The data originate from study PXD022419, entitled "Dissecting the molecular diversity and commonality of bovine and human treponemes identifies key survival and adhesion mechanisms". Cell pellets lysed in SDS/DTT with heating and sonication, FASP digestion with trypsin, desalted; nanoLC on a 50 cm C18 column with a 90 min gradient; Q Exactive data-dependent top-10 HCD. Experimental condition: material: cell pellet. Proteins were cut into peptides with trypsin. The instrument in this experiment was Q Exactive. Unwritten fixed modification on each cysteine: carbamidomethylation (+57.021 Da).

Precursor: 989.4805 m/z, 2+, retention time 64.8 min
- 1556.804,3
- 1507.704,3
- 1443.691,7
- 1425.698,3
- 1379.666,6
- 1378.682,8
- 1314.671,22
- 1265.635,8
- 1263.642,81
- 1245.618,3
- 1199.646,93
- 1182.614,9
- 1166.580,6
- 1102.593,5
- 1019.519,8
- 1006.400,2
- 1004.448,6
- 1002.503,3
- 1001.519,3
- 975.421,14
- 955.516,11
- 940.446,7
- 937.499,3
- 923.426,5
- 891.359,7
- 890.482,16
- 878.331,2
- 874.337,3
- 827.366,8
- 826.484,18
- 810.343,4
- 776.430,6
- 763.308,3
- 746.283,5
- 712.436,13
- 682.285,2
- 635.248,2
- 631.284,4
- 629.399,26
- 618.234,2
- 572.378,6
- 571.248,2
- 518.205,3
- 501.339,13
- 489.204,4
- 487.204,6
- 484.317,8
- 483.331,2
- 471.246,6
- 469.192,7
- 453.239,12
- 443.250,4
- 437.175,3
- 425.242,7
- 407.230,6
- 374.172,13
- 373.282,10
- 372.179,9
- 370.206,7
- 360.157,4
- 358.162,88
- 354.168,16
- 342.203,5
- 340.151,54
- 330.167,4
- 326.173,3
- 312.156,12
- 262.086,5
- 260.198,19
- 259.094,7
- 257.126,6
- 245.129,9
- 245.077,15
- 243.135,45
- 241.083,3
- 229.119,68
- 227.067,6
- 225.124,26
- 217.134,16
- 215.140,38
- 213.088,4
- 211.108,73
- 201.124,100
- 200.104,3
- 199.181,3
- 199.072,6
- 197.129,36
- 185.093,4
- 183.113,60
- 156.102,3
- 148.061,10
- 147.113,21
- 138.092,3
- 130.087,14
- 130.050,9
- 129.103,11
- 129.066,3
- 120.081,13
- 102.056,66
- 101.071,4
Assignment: EVELEDPFENM[Oxidation]GAQLLK (confidence 99%)
Mods: oxidation on M11; Error: +3.2 ppm; Share of listed intensity explained: 79%; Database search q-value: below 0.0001; Precursor neutral mass: 1976.946 Da; Order not fixed by the main ion series: E1-V2
Assignments:
147.113,y1
260.198,y2
373.282,y3
501.339,y4
572.378,y5
629.399,y6
776.430,y7
890.482,y8
1019.519,y9
1166.580,y10
1263.642,y11
1378.682,y12
1507.704,y13
229.119,b2
358.162,b3
471.246,b4
129.103,y1-H2O
130.087,y1-NH3
483.331,y4-H2O
484.317,y4-NH3
712.436,y7-CH4SO
826.484,y8-CH4SO
955.516,y9-CH4SO
1001.519,y9-H2O
1002.503,y9-NH3
1102.593,y10-CH4SO
1199.646,y11-CH4SO
1314.671,y12-CH4SO
1556.804,y14-CH4SO
211.108,b2-H2O
340.151,b3-H2O
453.239,b4-H2O
102.056,a1
201.124,a2
330.167,a3
443.250,a4
129.066,int. GA
185.093,int. DP-CO
200.104,int. AQ
213.088,int. DP
215.140,int. EL-CO
217.134,int. PF-CO
225.124,int. EL-H2O
227.067,int. ED-H2O
243.135,int. EL
245.077,int. ED
245.129,int. PF
257.126,int. GAQ
262.086,int. NM[Oxidation]
342.203,int. VEL
354.168,int. ELE-H2O
360.157,int. DPF
370.206,int. GAQL
372.179,int. ELE
374.172,int. PFE
487.204,int. ELED
635.248,int. PFENM[Oxidation]
101.071,imm Q
120.081,imm F